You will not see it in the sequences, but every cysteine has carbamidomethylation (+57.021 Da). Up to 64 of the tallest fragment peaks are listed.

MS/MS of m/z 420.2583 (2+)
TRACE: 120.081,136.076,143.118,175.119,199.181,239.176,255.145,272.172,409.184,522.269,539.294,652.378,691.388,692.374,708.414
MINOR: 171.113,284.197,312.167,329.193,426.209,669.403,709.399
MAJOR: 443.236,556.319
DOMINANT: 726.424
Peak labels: 175.119 -> y1, 272.172 -> y2, 329.193 -> y3, 443.236 -> y4, 556.319 -> y5, 669.403 -> y6, 726.424 -> y7, 171.113 -> b2, 284.197 -> b3, 255.145 -> y2-NH3, 312.167 -> y3-NH3, 426.209 -> y4-NH3, 539.294 -> y5-NH3, 652.378 -> y6-NH3, 709.399 -> y7-NH3, 143.118 -> a2
Best hit: IGLLNGPR - near certain
Mods: none | Formula: C37H66N12O10 | Precursor mass error: -0.5 ppm | Share of listed intensity explained: 93% | Measured neutral mass: 838.502 Da | Order not shown by the fragments: none

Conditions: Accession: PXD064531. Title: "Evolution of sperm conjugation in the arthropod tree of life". Experimental condition: organism: Cuerna striata; material: spermatostyles (pooled from several males); extract: SDS-PAGE gel slice, in-gel tryptic digest; fraction: gel slice 3. Proteolysis was carried out with trypsin. Instrument of acquisition: Orbitrap Fusion Lumos.